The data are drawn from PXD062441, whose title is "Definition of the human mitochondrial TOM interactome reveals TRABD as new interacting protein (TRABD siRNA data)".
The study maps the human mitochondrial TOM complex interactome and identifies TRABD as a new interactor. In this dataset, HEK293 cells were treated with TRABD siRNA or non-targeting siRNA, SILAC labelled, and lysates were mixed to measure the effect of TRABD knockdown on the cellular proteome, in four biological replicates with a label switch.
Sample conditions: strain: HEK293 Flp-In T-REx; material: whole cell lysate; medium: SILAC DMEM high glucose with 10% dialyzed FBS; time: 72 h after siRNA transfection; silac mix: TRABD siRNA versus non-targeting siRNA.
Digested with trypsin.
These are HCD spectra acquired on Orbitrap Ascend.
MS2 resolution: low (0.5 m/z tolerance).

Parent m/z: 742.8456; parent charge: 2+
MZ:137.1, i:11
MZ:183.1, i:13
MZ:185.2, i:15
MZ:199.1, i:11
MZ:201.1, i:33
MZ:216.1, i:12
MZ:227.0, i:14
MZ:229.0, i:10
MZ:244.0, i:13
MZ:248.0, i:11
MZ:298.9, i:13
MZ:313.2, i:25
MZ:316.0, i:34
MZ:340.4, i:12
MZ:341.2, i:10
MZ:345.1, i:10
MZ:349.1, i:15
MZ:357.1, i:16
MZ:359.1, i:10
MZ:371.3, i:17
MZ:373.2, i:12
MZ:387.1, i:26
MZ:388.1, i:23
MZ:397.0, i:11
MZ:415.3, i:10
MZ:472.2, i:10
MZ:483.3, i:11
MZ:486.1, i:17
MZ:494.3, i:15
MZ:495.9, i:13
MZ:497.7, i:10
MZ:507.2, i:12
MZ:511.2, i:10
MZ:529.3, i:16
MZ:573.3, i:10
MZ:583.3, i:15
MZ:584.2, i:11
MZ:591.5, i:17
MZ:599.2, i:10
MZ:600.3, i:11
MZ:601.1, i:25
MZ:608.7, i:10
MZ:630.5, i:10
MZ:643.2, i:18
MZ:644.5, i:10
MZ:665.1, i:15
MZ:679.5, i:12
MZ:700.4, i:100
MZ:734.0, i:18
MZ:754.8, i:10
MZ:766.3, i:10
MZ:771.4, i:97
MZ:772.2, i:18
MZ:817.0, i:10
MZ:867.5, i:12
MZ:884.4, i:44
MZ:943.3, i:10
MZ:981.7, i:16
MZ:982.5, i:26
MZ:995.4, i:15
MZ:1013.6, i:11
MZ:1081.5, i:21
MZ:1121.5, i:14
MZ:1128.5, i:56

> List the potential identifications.
DLQDELAGNSEQR(+10) (confidence 99%)

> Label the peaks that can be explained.
700.4 is y6, 771.4 is y7, 1128.5 is y10, 884.4 is y8, 201.1 is a2, 601.1 is b5, 313.2 is y2, 734.0 is parent-18^2, 772.2 is y7 isotope, 357.1 is b3, 529.3 is y4, 185.2 is y1, 583.3 is b5-18, 1013.6 is y9, 511.2 is y4-18, 472.2 is b4, 573.3 is a5

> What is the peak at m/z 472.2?
The signal at m/z 472.2 corresponds to b4, namely the first 4 residues (DLQD), charge 1+.

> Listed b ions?
b3, b4 and b5.

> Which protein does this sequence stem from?
Structural maintenance of chromosomes protein 3 (SMC3, Q9UQE7), residues 311 to 323.